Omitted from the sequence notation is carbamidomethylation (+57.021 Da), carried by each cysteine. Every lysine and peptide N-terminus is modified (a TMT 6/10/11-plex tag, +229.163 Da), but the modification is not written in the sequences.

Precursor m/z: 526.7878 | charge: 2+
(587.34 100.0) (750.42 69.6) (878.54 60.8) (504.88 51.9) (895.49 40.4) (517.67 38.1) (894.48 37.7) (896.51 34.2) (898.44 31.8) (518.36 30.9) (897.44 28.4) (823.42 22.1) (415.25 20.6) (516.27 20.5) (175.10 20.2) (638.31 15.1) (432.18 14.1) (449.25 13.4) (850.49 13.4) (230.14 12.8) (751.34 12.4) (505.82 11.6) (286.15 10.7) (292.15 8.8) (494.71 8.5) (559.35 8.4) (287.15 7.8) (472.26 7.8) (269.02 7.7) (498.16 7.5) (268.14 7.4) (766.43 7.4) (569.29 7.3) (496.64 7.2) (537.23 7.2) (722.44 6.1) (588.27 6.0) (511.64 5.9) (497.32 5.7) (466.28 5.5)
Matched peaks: y1 at 175.10; y4^2 at 269.02; y2-NH3 at 286.15; b1 at 287.15; b2 at 415.25; y3-NH3 at 449.25; y3 at 466.28; b3-H2O at 498.16; b3 at 516.27; precursor-H2O^2 at 517.67; y4 at 537.23; a4 at 559.35; b4-H2O at 569.29; b4 at 587.34; b4+i at 588.27; y5 at 638.31; a5 at 722.44; b5 at 750.42; b5+i at 751.34; y6 at 766.43; a6 at 850.49; b6 at 878.54
Call: GQTAYQR
Conf.: secure
Could also be: none close
Calculated mass: 1051.5613 Da
Precursor error: -0.3 ppm
Intensity explained: 56%
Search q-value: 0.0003
Precursor neutral mass: 1051.561 Da
Residues the ladder does not order: none

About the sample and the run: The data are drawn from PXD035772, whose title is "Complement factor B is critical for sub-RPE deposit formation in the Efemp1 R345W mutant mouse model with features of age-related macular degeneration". The sample was prepared from Mus musculus. The proteins underwent trypsin digestion. Measured on Orbitrap Fusion Lumos (CID). MS2 resolution: low (0.5 m/z tolerance).